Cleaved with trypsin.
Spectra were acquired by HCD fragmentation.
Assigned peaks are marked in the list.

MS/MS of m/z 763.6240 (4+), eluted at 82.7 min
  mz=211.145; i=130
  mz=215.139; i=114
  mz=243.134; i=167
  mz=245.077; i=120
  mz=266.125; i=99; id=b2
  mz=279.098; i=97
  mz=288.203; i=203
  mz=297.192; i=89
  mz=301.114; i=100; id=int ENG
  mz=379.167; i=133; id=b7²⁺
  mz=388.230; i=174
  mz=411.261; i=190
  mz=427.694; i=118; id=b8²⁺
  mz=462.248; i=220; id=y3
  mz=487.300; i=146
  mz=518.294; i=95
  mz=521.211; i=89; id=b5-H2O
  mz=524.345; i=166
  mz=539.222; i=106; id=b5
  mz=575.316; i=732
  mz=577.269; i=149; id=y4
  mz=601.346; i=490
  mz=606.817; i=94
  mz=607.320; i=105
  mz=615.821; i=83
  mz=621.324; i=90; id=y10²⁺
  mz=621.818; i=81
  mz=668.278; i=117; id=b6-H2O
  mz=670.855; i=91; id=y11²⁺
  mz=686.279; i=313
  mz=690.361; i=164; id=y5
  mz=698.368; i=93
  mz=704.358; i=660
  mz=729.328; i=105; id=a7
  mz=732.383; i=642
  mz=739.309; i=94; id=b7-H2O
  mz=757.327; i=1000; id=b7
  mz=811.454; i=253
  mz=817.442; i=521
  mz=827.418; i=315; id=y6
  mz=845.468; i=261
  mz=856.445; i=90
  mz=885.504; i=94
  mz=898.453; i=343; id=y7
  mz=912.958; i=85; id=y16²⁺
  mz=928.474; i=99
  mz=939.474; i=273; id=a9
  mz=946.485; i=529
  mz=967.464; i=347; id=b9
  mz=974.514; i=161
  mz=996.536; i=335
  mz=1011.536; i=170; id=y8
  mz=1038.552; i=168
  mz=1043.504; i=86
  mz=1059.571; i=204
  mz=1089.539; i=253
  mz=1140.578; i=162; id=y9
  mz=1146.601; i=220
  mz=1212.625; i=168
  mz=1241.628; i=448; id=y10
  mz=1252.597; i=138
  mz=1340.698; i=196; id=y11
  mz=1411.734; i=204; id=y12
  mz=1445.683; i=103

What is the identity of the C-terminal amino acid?
R, that is, arginine.

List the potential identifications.
HQEGSFAPLMENGELAVTEIAHIDTWR (prob. 0.99)
Another precursor seems to contribute: IPTVISAEGQFSLELEGTELR (3+), giving b2 (211.145) | y2 (288.203) | b4 (411.261) | y4 (518.294) | b5 (524.345) | y5 (575.316) | y6 (704.358) | b8 (811.454) | y7 (817.442) | y8 (946.485) | b10 (996.536) | y9 (1059.571) | y10 (1146.601)